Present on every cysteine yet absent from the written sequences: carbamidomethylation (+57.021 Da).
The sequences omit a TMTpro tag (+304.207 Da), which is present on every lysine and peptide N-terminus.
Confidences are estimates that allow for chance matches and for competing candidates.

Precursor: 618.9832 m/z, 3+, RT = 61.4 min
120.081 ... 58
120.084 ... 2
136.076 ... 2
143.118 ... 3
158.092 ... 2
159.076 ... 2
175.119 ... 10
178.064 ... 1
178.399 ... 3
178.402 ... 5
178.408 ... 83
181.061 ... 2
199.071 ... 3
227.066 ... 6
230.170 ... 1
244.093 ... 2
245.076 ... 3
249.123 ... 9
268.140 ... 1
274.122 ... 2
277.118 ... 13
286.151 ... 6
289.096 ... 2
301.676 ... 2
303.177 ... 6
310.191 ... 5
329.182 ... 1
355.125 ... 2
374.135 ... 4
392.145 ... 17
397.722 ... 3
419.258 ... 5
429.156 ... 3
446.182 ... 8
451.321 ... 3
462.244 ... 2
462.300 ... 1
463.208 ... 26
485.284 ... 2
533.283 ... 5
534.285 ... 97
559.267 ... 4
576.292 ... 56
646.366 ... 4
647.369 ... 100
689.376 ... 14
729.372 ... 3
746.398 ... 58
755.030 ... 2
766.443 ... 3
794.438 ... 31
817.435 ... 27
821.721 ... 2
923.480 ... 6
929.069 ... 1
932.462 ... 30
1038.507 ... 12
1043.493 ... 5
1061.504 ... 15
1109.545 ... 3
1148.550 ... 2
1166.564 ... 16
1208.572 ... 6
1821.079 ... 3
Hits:
1. NDIFEDAGILCQR - very strong, 99%
Calculated mass: 1853.9266 Da | Precursor mass error: +0.6 ppm | Share of listed intensity explained: 82% | Bonds covered: 12 of 12 | Observed mass: 1853.928 Da
Ion assignments:
immonium F	120.08
y1-NH3	158.09
y1	175.12
ED-H2O internal	227.07
DAG internal	244.09
ED internal	245.08
FE-CO internal	249.12
LC internal	274.12
FE internal	277.12
y2-NH3	286.15
CQ internal	289.10
y2	303.18
FED-H2O internal	374.14
FED internal	392.15
b1	419.26
y3-NH3	446.18
y3	463.21
b2	534.29
y4-NH3	559.27
y4	576.29
b3	647.37
y5	689.38
y6-NH3	729.37
y6	746.40
a4	766.44
b4	794.44
y7	817.44
b5	923.48
y8	932.46
b6	1038.51
y9-H2O	1043.49
y9	1061.50
b7	1109.55
b8-H2O	1148.55
b8	1166.56
y10	1208.57

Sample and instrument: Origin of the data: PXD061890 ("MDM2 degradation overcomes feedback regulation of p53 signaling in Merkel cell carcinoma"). The sample was sourced from Homo sapiens. The digestion used trypsin. Note that the data were acquired on Orbitrap Fusion Lumos with HCD fragmentation.